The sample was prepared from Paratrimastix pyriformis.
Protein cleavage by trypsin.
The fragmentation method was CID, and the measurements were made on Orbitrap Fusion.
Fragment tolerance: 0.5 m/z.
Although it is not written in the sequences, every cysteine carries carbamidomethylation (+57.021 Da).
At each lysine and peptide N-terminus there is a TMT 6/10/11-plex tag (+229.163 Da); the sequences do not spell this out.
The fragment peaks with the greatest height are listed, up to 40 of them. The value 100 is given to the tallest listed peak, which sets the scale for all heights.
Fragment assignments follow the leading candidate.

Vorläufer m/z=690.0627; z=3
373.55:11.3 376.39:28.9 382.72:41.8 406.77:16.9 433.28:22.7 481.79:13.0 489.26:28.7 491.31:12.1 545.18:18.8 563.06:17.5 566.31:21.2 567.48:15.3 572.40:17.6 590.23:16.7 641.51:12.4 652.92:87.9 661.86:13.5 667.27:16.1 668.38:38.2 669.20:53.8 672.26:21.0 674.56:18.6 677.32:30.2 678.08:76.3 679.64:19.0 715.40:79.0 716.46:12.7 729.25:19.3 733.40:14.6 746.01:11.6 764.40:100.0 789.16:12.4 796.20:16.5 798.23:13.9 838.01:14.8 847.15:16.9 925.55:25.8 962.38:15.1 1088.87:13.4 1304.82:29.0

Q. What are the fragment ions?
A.
376.39	y1 +K
566.31	y2 +W[Trp->Kynurenin]
667.27	y3 +T
764.40	y4 +P
382.72	y4^2
433.28	y5^2 +T
572.40	y7^2 +YD
677.32	y9^2 +PL
715.40	b5
406.77	b6^2 +P
925.55	b7 +L
545.18	b8^2 +Y
1304.82	b10 +DT
652.92	b10^2
847.15	b13^2 +PTW[Trp->Kynurenin]
668.38	y9-18^2
838.01	b13-18^2
716.46	b5 isotope

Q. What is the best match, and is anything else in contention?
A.
#1 VTVSVPLYDTPTW[Trp->Kynurenin]K, 90%

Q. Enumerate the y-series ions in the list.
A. y1, y2, y3, y4, y5, y7 and y9.